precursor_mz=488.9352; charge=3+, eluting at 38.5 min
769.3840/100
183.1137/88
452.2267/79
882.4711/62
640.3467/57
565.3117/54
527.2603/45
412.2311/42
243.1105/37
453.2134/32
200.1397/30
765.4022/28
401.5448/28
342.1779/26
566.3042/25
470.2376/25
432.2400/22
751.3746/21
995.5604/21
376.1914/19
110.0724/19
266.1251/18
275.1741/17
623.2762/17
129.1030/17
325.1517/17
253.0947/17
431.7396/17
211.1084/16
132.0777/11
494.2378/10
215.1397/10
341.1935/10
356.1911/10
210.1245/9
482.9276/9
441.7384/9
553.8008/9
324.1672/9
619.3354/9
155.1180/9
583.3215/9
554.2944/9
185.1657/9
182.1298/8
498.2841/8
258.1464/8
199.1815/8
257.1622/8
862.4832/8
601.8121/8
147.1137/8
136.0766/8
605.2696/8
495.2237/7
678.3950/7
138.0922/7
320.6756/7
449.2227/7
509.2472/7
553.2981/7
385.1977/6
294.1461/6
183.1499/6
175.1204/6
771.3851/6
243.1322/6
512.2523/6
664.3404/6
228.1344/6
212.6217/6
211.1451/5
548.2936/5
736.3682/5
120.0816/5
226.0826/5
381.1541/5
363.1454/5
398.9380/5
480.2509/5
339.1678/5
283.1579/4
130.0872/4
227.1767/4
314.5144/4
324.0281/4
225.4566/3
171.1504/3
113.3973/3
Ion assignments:
ion	m/z
y1 +K	147.1137
y2 +Q	275.1741
y3 +H	412.2311
y4 +D	527.2603
y5 +L	640.3467
y5²⁺	320.6756
y6 +E	769.3840
y6²⁺	385.1977
y7 +L	882.4711
y7²⁺	441.7384
y8 +L	995.5604
y8²⁺	498.2841
y10²⁺ +NQ	619.3354
b2 +QV	228.1344
b3 +N	342.1779
b4 +Q	470.2376
b5 +L	583.3215
y1-H2O	129.1030
y1-NH3	130.0872
y2-H2O	257.1622
y2-NH3	258.1464
y4-H2O	509.2472
y6-H2O	751.3746
y6-H2O²⁺	376.1914
y9-H2O²⁺	553.2981
y9-NH3²⁺	553.8008
b2-H2O	210.1245
b2-NH3	211.1084
b3-H2O	324.1672
b3-NH3	325.1517
b4-H2O	452.2267
b4-NH3	453.2134
b5-H2O	565.3117
b5-NH3	566.3042
b6-H2O	678.3950
a2	200.1397
prec-H2O³⁺	482.9276
LL-CO internal	199.1815
LL internal	227.1767
NQ internal	243.1105
DH internal	253.0947
HQ internal	266.1251
DHQ internal	381.1541
LDHQ internal	494.2378
ELDH internal	495.2237
imm H	110.0724
Potential peptides:
  QVNQLLELDHQK [0.99]
Modified residues: none
Theoretical neutral mass: 1463.7732 Da
Precursor error: +7.2 ppm
Bond coverage: 10 of 11
Protein match: COP9 signalosome complex subunit 2 (COPS2, P61201)
Neutral mass: 1463.784 Da

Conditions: The material is from Homo sapiens. Fragmentation | HCD.